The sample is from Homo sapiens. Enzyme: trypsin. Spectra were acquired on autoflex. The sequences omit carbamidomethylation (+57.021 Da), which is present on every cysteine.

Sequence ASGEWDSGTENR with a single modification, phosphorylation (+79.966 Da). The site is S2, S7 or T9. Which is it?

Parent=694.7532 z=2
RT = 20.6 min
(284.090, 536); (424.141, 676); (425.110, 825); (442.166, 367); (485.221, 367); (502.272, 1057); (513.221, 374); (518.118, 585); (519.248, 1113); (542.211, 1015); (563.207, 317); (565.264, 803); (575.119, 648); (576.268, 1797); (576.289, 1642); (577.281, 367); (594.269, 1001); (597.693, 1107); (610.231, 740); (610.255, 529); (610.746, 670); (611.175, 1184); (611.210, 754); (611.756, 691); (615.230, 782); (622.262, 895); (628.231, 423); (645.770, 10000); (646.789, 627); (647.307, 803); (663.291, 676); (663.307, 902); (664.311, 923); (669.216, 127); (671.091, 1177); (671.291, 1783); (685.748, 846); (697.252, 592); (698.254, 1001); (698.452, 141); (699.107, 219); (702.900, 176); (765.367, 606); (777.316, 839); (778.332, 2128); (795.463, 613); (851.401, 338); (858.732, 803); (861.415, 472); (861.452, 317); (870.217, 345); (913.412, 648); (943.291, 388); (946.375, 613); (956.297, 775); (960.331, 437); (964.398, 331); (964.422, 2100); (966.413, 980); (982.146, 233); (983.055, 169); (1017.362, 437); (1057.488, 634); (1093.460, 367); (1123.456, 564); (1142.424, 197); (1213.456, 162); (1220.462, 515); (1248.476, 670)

Site: S2. Peptide: AS[Phospho]GEWDSGTENR. b5 at 611.175, y7 at 778.332 and y8 at 964.422 can be explained by S2 but not by S7. The signal assigned to y5 at 576.268, y7 at 778.332 and y8 at 964.422 is compatible with S2 and not with T9.

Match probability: 99%
Fragment assignments: 425.110 is b4 | 519.248 is y4 | 576.268 is y5 | 610.255 is y11-H3PO4++ | 611.175 is b5 | 628.231 is b6-H3PO4 | 645.770 is p-H3PO4++ | 663.307 is y6 | 685.748 is p-H2O++ | 778.332 is y7 | 964.422 is y8 | 1093.460 is y9